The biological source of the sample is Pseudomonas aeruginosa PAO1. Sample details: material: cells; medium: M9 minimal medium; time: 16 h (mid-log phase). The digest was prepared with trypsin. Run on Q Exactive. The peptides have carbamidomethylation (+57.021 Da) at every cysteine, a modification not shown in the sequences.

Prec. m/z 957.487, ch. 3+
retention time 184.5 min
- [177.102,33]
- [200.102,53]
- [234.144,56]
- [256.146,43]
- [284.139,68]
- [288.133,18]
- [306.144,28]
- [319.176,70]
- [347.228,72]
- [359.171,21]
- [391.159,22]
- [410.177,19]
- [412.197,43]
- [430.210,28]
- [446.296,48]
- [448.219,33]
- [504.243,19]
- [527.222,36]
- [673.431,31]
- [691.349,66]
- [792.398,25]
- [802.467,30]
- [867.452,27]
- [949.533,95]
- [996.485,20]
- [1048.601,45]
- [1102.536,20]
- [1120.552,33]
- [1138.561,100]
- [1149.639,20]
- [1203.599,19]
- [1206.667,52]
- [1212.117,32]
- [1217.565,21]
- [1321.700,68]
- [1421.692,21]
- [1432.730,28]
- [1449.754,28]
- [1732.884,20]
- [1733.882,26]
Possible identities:
1. AAGFTPLAHGSQPWQDGTVFENLVLSK: 99%
Formula: C131H196N34O39; Bonds covered: 13 of 26; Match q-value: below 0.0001; Protein match: Probable sugar-binding periplasmic protein (PA3190, Q9HZ48); Protein positions: 176-202; Taxon: Pseudomonas aeruginosa; Neutral mass: 2869.439 Da; Stretches of unproven order: A1-G3, F4-T5, P6-Q12, P13-W14, E21-L23, S26-K27
Annotated peaks:
m/z 234.144: y2
m/z 347.228: y3
m/z 446.296: y4
m/z 802.467: y7
m/z 949.533: y8
m/z 1048.601: y9
m/z 1149.639: y10
m/z 1206.667: y11
m/z 1321.700: y12
m/z 1449.754: y13
m/z 1732.884: y15
m/z 1212.117: y22^2+
m/z 200.102: b3
m/z 448.219: b5
m/z 1138.561: b12
m/z 1421.692: b14
m/z 1432.730: y13-NH3
m/z 1203.599: y22-NH3^2+
m/z 430.210: b5-H2O
m/z 1120.552: b12-H2O
m/z 256.146: PW-CO internal
m/z 284.139: PW internal
m/z 288.133: GFT-H2O internal
m/z 306.144: GFT internal
m/z 391.159: FEN internal
m/z 410.177: HGSQ internal
m/z 412.197: QPW internal
m/z 504.243: FENL internal
m/z 527.222: PWQD internal
m/z 1733.882: y15 isotope